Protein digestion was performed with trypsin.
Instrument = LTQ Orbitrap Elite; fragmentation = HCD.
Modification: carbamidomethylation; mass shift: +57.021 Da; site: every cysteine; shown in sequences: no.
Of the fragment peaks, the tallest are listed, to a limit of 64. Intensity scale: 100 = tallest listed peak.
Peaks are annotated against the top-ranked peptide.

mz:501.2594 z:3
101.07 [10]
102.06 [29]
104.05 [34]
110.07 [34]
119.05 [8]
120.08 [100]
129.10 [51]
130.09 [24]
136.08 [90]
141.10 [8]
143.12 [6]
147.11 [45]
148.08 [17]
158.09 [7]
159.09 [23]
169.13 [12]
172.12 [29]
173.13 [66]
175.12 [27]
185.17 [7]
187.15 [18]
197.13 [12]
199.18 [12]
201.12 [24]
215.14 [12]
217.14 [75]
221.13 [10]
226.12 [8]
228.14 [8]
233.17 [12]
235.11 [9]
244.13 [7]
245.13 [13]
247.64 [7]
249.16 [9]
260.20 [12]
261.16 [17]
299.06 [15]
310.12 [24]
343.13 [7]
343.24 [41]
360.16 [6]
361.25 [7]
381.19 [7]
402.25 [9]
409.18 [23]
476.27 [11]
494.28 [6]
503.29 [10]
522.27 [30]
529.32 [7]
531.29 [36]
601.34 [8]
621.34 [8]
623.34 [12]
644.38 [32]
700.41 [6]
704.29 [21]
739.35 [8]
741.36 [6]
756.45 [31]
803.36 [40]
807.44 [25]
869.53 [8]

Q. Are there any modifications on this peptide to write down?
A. Yes. The peptide carries the following: deamidation on N1.

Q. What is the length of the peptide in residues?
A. A total of 13 residues.

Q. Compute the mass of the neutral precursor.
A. Neutral mass: 1500.756 Da; formula: (m/z − 1.00728) × 3.

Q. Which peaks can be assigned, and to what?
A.
147.11 → y1 +K
260.20 → y2 +L
361.25 → y3 +T
476.27 → y4 +D
623.34 → y5 +F
310.12 → b3 +N[+0.9840]GH
409.18 → b4 +V
522.27 → b5 +L
621.34 → b6 +V
129.10 → y1-H2O
130.09 → y1-NH3
343.24 → y3-H2O
381.19 → a4
494.28 → a5
102.06 → imm. E
110.07 → imm. H
120.08 → imm. F

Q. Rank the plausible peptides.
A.
* N[+0.9840]GHVLVEEFDTLK: confident

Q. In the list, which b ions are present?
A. b3, b4, b5 and b6.